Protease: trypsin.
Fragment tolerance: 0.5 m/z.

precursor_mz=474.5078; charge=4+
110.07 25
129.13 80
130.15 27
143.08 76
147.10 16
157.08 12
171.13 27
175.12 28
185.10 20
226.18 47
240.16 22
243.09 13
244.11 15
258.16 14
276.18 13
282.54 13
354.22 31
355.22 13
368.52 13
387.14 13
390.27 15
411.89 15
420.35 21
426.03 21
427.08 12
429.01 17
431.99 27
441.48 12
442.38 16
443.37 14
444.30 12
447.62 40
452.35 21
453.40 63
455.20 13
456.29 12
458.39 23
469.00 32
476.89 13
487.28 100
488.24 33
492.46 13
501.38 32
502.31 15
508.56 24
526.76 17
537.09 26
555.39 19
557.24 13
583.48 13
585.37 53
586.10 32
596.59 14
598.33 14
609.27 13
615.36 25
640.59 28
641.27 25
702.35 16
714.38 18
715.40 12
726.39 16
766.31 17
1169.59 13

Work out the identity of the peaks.
mz,ion
143.08,a2+
157.08,y1-H2O+
171.13,b2+
175.12,y1+
390.27,y3+
447.62,b9++
452.35,b5-H2O+
487.28,y4+
488.24,y4+ isotope
501.38,y9++
508.56,y14+++
537.09,y10++
585.37,y11++
598.33,b6+
615.36,y5+
726.39,b7+
1169.59,y11+

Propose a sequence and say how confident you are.
AVTTPKQPAGSNQKPQSR (confidence 99%)

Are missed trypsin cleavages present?
Yes: after K6 (1 in all).

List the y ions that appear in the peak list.
y1, y3, y4, y5, y9, y10, y11 and y14.

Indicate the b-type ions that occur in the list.
b2, b6, b7 and b9.

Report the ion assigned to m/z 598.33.
The peak at m/z 598.33 comes from b6+, that is, the first 6 residues (AVTTPK), charge 1+.